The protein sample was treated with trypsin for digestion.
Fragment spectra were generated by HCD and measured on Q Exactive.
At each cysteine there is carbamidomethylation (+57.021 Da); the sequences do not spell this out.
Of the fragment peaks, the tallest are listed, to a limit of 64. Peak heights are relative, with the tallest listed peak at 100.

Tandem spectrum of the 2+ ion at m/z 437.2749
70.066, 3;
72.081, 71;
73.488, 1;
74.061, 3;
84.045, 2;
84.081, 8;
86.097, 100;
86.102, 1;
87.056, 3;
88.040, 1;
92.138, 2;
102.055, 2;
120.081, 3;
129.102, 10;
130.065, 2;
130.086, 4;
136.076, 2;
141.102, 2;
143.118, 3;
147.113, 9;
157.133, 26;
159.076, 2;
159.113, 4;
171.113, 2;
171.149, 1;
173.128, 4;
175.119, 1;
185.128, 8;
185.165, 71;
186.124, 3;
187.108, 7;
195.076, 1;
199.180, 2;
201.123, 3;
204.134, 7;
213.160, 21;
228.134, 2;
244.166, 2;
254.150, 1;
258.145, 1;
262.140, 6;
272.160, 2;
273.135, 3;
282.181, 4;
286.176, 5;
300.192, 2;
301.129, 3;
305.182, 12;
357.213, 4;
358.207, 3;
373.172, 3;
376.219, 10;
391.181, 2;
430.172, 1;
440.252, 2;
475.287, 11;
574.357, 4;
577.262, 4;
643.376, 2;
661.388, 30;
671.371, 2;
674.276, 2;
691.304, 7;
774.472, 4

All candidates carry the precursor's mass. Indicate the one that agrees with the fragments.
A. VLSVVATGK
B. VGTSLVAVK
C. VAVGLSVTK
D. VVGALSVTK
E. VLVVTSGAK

A; VLSVVATGK.

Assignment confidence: 99%
Peak labels: y(1) at 147.113 | y(2) at 204.134 | y(3) at 305.182 | y(4) at 376.219 | y(5) at 475.287 | y(6) at 574.357 | y(7) at 661.388 | y(8) at 774.472 | b(2) at 213.160 | b(3) at 300.192 | y(1)-18 at 129.102 | y(1)-17 at 130.086 | y(2)-18 at 186.124 | y(2)-17 at 187.108 | y(4)-18 at 358.207 | y(7)-18 at 643.376 | b(3)-18 at 282.181 | a(2) at 185.165 | VA-28 internal at 143.118 | TG internal at 159.076 | VA internal at 171.113 | LS-28 internal at 173.128 | LS internal at 201.123 | VAT-18 internal at 254.150 | VAT internal at 272.160 | SVV internal at 286.176 | SVVA internal at 357.213 | imm. V at 72.081 | imm. T at 74.061 | imm. K-17 at 84.081 | imm. L/I at 86.097